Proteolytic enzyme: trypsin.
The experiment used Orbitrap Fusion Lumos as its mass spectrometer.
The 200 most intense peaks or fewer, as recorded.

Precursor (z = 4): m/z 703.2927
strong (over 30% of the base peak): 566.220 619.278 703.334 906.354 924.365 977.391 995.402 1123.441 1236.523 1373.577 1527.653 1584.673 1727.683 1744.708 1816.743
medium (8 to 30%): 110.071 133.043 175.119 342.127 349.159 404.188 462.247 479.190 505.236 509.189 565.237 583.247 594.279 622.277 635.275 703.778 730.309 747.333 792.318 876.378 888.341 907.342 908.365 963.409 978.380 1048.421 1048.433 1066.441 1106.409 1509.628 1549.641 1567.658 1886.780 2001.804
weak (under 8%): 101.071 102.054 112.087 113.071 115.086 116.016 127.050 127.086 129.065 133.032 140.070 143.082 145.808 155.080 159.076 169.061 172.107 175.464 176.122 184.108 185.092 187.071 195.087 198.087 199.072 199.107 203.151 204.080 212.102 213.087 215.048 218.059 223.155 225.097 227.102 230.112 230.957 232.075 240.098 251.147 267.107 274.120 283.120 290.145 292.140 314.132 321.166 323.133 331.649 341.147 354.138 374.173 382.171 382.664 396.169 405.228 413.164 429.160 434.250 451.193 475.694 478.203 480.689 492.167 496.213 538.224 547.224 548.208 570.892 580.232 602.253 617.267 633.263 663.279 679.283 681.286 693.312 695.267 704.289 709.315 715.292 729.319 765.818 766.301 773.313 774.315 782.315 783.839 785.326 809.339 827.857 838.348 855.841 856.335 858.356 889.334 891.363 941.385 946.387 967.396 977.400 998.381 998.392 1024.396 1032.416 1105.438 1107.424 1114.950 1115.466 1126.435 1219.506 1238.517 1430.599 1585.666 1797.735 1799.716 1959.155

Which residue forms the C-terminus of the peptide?
Arginine, written R.

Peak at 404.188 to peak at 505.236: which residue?
Measured gap 101.048 versus residue mass 101.048: a match to threonine (T).

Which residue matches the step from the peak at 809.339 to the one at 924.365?
Observed 115.026, residue mass 115.027, matched to aspartate (D).

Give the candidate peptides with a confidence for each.
QTEHSPEDAAC[Carbamidomethyl]GPGHIC[Carbamidomethyl]SEQNTNDR
Conf.: 0.99

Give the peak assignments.
101.07 = a1; 102.05 = immonium E; 110.07 = immonium H; 112.09 = immonium R-NH3; 115.09 = internal-AA-CO; 127.09 = internal-GP-CO; 133.04 = immonium C(cam); 143.08 = internal-AA; 155.08 = internal-GP; 159.08 = internal-DA-CO; 175.12 = y1; 176.12 = y1 isotope; 185.09 = internal-SP; 187.07 = internal-DA; 195.09 = internal-GH; 199.11 = internal-PE-CO; 204.08 = internal-AC[Carbamidomethyl]-CO; 212.10 = b2-H2O; 213.09 = b2-NH3; 218.06 = internal-C[Carbamidomethyl]G; 223.16 = internal-HI-CO; 225.10 = internal-HS; 227.10 = internal-PE; 230.11 = b2; 232.08 = internal-AC[Carbamidomethyl]; 240.10 = b4-NH3^2+; 251.15 = internal-HI; 267.11 = internal-EH; 274.12 = internal-IC[Carbamidomethyl]; 283.12 = b5-H2O^2+; 290.15 = y2; 292.14 = internal-PGH; 314.13 = internal-SPE; 331.65 = b6-H2O^2+; 341.15 = b3-H2O; 342.13 = b3-NH3; 349.16 = internal-GPGH; 354.14 = internal-EHS; 374.17 = y6^2+; 396.17 = b7-H2O^2+; 404.19 = y3; 413.16 = internal-PEDA; 429.16 = internal-SPED; 451.19 = internal-EHSP; 478.20 = b4-H2O; 479.19 = b4-NH3; 496.21 = b4; 505.24 = y4; 565.24 = b5-H2O; 566.22 = b5-NH3; 583.25 = b5; 602.25 = y5-NH3; 619.28 = y5; 729.32 = y6-H2O; 730.31 = y6-NH3; 747.33 = y6; 783.84 = y14-H2O^2+; 792.32 = b7-NH3; 809.34 = b7; 876.38 = y7; 906.35 = b8-H2O; 907.34 = b8-NH3; 924.37 = b8; 946.39 = y8-NH3; 963.41 = y8; 977.40 = b9-H2O; 978.38 = b9-NH3; 995.40 = b9; 1032.42 = b19^2+; 1048.43 = b10-H2O; 1066.44 = b10; 1105.44 = y9-H2O; 1106.41 = y9-NH3; 1123.44 = y9; 1219.51 = y10-NH3; 1236.52 = y10; 1373.58 = y11; 1430.60 = y12; 1527.65 = y13; 1567.66 = y14-NH3; 1584.67 = y14; 1585.67 = y14 isotope; 1727.68 = y15-NH3; 1744.71 = y15; 1797.74 = y16-H2O; 1886.78 = y17; 2001.80 = y18